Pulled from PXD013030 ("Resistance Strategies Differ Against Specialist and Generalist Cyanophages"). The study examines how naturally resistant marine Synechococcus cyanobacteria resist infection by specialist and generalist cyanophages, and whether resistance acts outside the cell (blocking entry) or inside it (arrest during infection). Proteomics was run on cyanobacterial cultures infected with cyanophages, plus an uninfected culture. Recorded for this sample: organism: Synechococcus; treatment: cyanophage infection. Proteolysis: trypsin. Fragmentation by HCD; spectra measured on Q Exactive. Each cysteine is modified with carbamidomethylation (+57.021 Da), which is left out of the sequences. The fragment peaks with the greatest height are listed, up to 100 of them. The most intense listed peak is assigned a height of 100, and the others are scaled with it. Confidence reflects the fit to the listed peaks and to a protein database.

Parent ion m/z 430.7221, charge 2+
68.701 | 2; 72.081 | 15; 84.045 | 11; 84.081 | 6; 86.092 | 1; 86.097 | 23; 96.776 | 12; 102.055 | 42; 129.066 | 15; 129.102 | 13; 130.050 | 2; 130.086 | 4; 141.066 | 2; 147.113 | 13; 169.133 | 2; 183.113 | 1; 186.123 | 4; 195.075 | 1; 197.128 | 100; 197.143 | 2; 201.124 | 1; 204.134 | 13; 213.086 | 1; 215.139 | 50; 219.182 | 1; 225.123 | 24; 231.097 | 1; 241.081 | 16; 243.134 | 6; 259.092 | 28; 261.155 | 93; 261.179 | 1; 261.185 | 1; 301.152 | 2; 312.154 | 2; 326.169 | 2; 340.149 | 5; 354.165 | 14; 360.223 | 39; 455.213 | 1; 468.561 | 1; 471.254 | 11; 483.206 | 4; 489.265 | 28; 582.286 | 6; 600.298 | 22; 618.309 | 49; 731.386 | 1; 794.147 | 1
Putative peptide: EIEEVGGK, very strong
Molecular formula: C36H61N9O15
Theoretical neutral mass: 859.4287 Da
Precursor mass error: +1.1 ppm
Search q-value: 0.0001
Precursor neutral mass: 859.430 Da
Fragment ions: immonium V (72.081) | immonium E-H2O (84.045) | immonium K-NH3 (84.081) | immonium L/I (86.097) | a1 (102.055) | y1-H2O (129.102) | y1-NH3 (130.086) | y1 (147.113) | y2-H2O (186.123) | y2 (204.134) | a2 (215.139) | b2-H2O (225.123) | int(EE-CO) (231.097) | int(EE-H2O) (241.081) | b2 (243.134) | int(EE) (259.092) | y3 (261.155) | b3-H2O (354.165) | y4 (360.223) | y5-H2O (471.254) | b4-H2O (483.206) | y5 (489.265) | y6 (618.309) | y7 (731.386)